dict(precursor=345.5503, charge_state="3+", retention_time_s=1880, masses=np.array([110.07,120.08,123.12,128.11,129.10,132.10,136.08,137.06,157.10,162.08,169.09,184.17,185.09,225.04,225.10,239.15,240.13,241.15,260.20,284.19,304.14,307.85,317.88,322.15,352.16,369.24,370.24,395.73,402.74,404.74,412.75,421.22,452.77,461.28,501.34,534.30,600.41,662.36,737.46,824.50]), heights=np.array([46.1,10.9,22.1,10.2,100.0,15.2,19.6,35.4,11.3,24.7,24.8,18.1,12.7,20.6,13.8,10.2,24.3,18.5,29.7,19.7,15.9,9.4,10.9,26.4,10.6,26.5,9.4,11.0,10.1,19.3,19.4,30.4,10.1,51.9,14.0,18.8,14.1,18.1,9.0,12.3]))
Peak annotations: 132.10 y1 +L; 260.20 y2 +K; 501.34 y4 +IQ; 600.41 y5 +V; 737.46 y6 +H; 369.24 y6 2+; 824.50 y7 +S; 412.75 y7 2+; 461.28 y8 2+ +P; 307.85 y8 3+; 534.30 b5; 370.24 y3-H2O; 452.77 y8-NH3 2+; 304.14 PSH-H2O internal; 322.15 PSH internal; 421.22 PSHV internal; 662.36 PSHVIQ internal; 110.07 imm. H
Leading candidate: IPSHVIQKL (99%)
Elemental formula: C48H83N13O12; Theoretical neutral mass: 1033.6284 Da; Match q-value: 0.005; Protein: DNA polymerase iota (POLI, Q9UNA4); Location: 389-397; Precursor neutral mass: 1033.629 Da; Stretches of unproven order: I6-Q7

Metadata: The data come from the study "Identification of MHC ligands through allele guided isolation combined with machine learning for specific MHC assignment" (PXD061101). Sample organism: Homo sapiens. The sample: strain: LP-1; material: cell line MHC class I immunopeptides; extract: sequential acetonitrile elution (mix). Protease treatment was omitted before the peptides were measured. Acquisition details: instrument Q Exactive, fragmentation HCD.